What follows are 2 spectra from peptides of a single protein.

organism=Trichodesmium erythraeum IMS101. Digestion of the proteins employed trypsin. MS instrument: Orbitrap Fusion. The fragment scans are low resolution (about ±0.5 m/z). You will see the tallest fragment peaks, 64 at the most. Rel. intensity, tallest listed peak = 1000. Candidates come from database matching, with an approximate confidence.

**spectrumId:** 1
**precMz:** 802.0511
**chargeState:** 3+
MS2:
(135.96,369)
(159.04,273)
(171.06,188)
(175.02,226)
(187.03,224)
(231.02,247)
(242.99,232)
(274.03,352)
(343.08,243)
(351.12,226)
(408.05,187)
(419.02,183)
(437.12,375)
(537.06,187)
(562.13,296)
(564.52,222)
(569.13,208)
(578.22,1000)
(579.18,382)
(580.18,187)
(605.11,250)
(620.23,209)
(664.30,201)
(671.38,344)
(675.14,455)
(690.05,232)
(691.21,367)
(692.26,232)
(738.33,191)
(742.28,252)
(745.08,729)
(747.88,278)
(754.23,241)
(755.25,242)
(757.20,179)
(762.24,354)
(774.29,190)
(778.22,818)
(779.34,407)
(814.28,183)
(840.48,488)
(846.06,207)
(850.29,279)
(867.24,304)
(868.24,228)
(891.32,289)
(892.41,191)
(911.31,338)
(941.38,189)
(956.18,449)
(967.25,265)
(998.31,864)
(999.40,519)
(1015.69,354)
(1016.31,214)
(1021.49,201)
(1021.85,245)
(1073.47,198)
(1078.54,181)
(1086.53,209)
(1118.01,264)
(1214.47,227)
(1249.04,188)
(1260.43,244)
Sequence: ELGSGMEYPILSEGYSLTSNTR
Conf.: high
Peak assignments: 175.02 -> y1, 578.22 -> y5, 691.21 -> y6, 778.22 -> y7, 941.38 -> y8, 998.31 -> y9, 1214.47 -> y11, 664.30 -> y12^2, 242.99 -> b2, 867.24 -> b8, 814.28 -> b15^2, 135.96 -> imm Y, 579.18 -> y5 13C, 779.34 -> y7 13C, 999.40 -> y9 13C

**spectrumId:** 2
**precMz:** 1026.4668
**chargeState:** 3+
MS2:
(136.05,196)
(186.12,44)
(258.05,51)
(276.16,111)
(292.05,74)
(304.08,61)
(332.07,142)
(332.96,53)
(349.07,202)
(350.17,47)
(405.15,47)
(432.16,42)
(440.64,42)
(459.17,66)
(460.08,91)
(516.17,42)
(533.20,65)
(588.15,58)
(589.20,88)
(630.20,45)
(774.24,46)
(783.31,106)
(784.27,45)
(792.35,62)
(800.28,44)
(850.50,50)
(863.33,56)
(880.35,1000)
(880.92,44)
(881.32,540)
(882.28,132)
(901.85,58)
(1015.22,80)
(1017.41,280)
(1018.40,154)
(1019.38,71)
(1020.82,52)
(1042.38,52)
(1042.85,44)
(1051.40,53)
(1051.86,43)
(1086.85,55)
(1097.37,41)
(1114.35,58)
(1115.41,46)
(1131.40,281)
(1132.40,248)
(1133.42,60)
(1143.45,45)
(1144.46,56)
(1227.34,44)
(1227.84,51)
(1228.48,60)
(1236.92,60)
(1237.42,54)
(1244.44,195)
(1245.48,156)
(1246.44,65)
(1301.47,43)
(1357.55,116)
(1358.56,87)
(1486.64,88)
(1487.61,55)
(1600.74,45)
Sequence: QGYQEGENANNASDLELLNHPSYQETR
Conf.: high
Peak assignments: 276.16 -> y2, 405.15 -> y3, 533.20 -> y4, 783.31 -> y6, 880.35 -> y7, 440.64 -> y7^2, 1017.41 -> y8, 1131.40 -> y9, 1244.44 -> y10, 1357.55 -> y11, 1486.64 -> y12, 901.85 -> y15^2, 1051.40 -> y18^2, 1143.45 -> y20^2, 186.12 -> b2, 349.07 -> b3, 792.35 -> b7, 258.05 -> y2-H2O, 516.17 -> y4-NH3, 863.33 -> y7-NH3, 1114.35 -> y9-NH3, 332.07 -> b3-NH3, 459.17 -> b4-H2O, 460.08 -> b4-NH3, 588.15 -> b5-H2O, 589.20 -> b5-NH3, 774.24 -> b7-H2O, 136.05 -> imm Y, 350.17 -> b3 13C, 784.27 -> y6 13C, 1018.40 -> y8 13C, 1115.41 -> y9-NH3 13C, 1132.40 -> y9 13C, 1245.48 -> y10 13C, 1358.56 -> y11 13C, 1487.61 -> y12 13C

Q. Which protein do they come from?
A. Ribonuclease, Rne/Rng family (Tery_0483, Q118Y5).

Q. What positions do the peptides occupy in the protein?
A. QGYQEGENANNASDLELLNHPSYQETR (457-483), ELGSGMEYPILSEGYSLTSNTR (507-528).

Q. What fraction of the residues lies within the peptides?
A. Sequence coverage is 7% (49 of 682 residues).